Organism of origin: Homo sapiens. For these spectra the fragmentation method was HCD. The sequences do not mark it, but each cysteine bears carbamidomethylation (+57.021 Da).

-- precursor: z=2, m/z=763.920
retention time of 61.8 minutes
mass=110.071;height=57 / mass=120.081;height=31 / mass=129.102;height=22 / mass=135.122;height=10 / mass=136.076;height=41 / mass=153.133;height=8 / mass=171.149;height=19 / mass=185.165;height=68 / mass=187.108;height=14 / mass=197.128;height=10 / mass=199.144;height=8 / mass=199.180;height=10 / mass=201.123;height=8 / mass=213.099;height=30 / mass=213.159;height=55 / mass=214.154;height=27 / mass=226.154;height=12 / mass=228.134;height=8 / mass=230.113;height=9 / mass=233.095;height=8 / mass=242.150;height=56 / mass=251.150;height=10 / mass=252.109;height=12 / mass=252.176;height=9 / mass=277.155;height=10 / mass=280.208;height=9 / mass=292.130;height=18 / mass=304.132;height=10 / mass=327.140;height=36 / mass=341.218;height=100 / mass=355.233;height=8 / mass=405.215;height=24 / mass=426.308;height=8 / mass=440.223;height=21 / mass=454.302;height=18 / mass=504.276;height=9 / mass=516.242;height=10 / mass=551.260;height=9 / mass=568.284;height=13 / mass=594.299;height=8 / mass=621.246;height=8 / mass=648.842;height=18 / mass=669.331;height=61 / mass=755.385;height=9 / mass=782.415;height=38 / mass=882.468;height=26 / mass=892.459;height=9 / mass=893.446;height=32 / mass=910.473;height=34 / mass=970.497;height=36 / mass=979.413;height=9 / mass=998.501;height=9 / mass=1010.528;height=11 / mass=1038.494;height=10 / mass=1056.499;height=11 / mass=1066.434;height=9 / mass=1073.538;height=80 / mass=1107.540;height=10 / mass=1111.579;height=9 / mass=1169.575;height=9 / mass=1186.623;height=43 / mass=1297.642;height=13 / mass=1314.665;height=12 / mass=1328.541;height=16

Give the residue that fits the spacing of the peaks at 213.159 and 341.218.
Subtraction gives 128.059, which matches the residue mass of glutamine (Q) (128.059).

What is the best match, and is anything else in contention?
VLQLYQITQINHG, probability 99%

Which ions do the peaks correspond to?
y2 +HG	213.099
y3 +N	327.140
y4 +I	440.223
y5 +Q	568.284
y6 +T	669.331
y7 +I	782.415
y8 +Q	910.473
y9 +Y	1073.538
y10 +L	1186.623
b2 +VL	213.159
b3 +Q	341.218
b4 +L	454.302
y5-17	551.260
y8-18	892.459
y8-17	893.446
y11-17	1297.642
y11-18(2+)	648.842
a2	185.165
a4	426.308
internal LQ-28	214.154
internal IN	228.134
internal TQ	230.113
internal LQ	242.150
internal NH	252.109
internal LY	277.155
internal YQ	292.130
internal LQL	355.233
internal QLY	405.215
H immonium	110.071
Y immonium	136.076

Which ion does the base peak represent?
You are looking at b3 at m/z 341.218, which corresponds to the first 3 residues (VLQ), charge 1+.

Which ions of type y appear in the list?
y2, y3, y4, y5, y6, y7, y8, y9 and y10.

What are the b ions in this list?
b2, b3 and b4.